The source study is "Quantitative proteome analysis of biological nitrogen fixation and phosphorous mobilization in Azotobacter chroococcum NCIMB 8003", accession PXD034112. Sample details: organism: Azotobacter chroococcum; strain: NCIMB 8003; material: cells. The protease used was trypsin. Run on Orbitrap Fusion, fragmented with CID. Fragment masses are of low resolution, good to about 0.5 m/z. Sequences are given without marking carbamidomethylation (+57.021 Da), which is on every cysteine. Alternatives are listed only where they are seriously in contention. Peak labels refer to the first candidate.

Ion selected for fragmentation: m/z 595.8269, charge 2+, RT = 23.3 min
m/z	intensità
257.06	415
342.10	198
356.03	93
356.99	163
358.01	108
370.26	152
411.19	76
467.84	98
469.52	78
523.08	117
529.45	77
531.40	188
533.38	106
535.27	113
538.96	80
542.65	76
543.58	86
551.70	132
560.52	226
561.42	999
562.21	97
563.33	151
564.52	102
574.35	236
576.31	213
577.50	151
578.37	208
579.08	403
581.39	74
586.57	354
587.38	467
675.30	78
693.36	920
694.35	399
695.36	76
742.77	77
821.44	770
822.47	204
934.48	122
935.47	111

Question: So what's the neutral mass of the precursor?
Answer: Take the m/z, subtract 1.00728, multiply what remains by 2, and you get 1189.639 Da.

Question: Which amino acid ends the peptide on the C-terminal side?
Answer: That is arginine (R).

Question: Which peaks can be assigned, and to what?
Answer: 257.06 b3, 370.26 b4, 411.19 y7++, 467.84 y8++, 535.27 y4, 560.52 y10++, 574.35 y5-H2O, 581.39 b6-H2O, 586.57 precursor-H2O++, 675.30 y6-H2O, 693.36 y6, 694.35 y6 isotope, 821.44 y7, 822.47 y7 isotope, 934.48 y8

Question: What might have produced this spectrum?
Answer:
#1 AGQIKTGSLCR (almost certain, 99%)